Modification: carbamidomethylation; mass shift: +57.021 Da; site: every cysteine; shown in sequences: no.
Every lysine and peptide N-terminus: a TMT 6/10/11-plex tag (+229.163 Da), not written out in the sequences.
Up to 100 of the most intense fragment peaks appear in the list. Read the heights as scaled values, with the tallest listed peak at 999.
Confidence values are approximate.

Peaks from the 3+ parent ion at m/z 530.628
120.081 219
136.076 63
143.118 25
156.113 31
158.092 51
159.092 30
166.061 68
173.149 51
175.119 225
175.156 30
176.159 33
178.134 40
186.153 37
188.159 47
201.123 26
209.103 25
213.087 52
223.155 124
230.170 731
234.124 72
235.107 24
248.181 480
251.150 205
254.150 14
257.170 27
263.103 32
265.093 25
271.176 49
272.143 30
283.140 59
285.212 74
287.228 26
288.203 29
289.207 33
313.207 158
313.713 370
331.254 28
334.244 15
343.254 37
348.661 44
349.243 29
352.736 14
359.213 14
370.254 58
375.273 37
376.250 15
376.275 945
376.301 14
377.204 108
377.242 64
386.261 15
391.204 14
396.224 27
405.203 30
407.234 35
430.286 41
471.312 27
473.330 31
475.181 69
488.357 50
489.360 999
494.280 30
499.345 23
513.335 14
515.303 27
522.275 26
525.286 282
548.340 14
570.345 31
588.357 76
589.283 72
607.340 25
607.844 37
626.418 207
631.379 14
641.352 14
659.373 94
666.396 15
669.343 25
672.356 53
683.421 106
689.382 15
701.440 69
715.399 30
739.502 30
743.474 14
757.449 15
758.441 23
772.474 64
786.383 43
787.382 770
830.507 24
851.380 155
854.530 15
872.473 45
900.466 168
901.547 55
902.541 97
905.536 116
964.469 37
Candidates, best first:
  M[+15.9949]PDFDLHLK (confident)
Molecular formula: C67[13C]8H118N14[15N]2O19S
Theoretical neutral mass: 1588.8689 Da
Measured neutral mass: 1588.862 Da
Order not shown by the fragments: P2-D3
Fragment ions: {"imm F": 120.081, "whole tag": 230.170, "y_3^2": 313.713, "y_4^2": 370.254, "y_1": 376.275, "b_1": 377.204, "internal PDFD": 475.181, "y_2": 489.360, "b_3-CH4SO": 525.286, "b_3": 589.283, "y_8^2": 607.340, "y_8^2+i": 607.844, "y_3": 626.418, "b_4-CH4SO": 672.356, "y_4": 739.502, "b_5-CH4SO": 787.382, "b_5": 851.380, "y_5": 854.530, "b_6-CH4SO": 900.466, "b_6": 964.469}

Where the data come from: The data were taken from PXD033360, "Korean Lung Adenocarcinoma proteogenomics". This one is from Homo sapiens. Experimental condition: material: lung tissue; clinical group: never-smoker lung adenocarcinoma without EGFR or ALK alteration; extract: tryptic peptides, high-pH reversed-phase fraction, global proteome; fraction: 20. Digestion: trypsin. For these measurements the instrument was Q Exactive and fragmentation was done by HCD.